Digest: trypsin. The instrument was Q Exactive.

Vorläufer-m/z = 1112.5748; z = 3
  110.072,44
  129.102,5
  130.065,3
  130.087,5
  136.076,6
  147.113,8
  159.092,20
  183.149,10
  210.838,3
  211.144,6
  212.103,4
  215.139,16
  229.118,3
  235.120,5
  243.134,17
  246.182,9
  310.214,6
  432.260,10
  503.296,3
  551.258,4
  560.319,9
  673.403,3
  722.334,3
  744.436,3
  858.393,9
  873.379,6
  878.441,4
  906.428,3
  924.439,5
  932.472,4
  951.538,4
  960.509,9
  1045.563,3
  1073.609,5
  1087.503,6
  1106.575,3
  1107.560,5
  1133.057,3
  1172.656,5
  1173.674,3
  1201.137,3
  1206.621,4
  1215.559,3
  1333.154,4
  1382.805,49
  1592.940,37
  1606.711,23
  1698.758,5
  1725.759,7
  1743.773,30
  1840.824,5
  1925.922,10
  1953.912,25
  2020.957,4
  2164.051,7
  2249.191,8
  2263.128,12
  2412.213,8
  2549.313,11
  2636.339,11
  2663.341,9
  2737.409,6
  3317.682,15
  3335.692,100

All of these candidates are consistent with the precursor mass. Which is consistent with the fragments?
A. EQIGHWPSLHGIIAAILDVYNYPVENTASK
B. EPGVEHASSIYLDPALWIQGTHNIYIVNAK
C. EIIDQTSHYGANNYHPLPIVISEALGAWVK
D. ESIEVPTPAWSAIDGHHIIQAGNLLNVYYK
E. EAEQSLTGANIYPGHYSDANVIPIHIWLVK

C
Matched b and y ions per candidate: 2 for A, 4 for B, 29 for C, 3 for D and 2 for E.

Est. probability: 98%
Peak labels:
m/z 110.072: immonium H
m/z 129.102: y1-H2O
m/z 130.087: y1-NH3
m/z 136.076: immonium Y
m/z 147.113: y1
m/z 159.092: immonium W
m/z 183.149: int(PL-CO)
m/z 211.144: int(PL)
m/z 215.139: a2
m/z 229.118: int(ID)
m/z 235.120: int(HP)
m/z 243.134: b2
m/z 246.182: y2
m/z 310.214: int(PIV)
m/z 432.260: y3
m/z 503.296: y4
m/z 560.319: y5
m/z 673.403: y6
m/z 722.334: b13^2
m/z 744.436: y7
m/z 906.428: b8-H2O
m/z 924.439: b8
m/z 960.509: y9
m/z 1073.609: y10
m/z 1087.503: b9
m/z 1106.575: p-H2O^3
m/z 1172.656: y11
m/z 1206.621: y22^2
m/z 1215.559: b11
m/z 1382.805: y13
m/z 1592.940: y15
m/z 1606.711: b14
m/z 1725.759: b15-H2O
m/z 1743.773: b15
m/z 1840.824: b16
m/z 1925.922: a17
m/z 1953.912: b17
m/z 2164.051: b19
m/z 2249.191: y21
m/z 2263.128: b20
m/z 2549.313: y23
m/z 2636.339: y24
m/z 2663.341: b24
m/z 2737.409: y25
m/z 3335.692: p